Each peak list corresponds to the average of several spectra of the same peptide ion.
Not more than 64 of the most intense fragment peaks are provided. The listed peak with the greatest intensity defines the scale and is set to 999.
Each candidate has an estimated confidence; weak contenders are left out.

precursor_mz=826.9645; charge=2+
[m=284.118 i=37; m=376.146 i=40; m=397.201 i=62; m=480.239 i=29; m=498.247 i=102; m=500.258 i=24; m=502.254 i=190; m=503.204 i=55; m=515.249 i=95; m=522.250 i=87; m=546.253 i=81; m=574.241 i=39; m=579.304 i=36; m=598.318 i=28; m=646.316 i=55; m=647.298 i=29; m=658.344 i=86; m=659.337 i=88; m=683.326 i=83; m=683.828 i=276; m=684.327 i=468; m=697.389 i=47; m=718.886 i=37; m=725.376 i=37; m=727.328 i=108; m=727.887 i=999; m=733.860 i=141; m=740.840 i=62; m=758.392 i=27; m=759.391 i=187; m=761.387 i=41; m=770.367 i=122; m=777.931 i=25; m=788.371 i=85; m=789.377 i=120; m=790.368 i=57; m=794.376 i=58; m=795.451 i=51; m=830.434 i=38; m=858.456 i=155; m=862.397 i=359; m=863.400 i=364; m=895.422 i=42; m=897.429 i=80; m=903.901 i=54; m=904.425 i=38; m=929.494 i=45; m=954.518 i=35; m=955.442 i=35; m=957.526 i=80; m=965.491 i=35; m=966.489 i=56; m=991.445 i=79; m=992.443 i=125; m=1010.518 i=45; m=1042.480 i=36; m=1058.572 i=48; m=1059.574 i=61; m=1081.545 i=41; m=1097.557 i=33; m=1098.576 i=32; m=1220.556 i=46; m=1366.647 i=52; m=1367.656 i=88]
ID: VVPGELTVVTGVPNSGK
Reliability: fairly confident, 90%
Not ruled out: none in contention
PTMs: none; Elemental formula: C73H125N19O24; Theoretical neutral mass: 1651.9145 Da; Share of listed intensity explained: 33%; Backbone bonds with an ion: 7 of 16; Residues the ladder does not order: P3-L6, G11-V12, P13-K17
Peaks accounted for: {"284.118": "int. PGE", "397.201": "int. PGEL", "498.247": "int. PGELT", "502.254": "y5", "658.344": "y7", "718.886": "y15-18^2+", "727.887": "y15^2+", "759.391": "y8", "795.451": "b8", "858.456": "y9", "957.526": "y10", "1058.572": "y11", "1059.574": "y11 iso1"}

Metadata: Sampled organism(s): Zea mays. Fragmentation type: CID.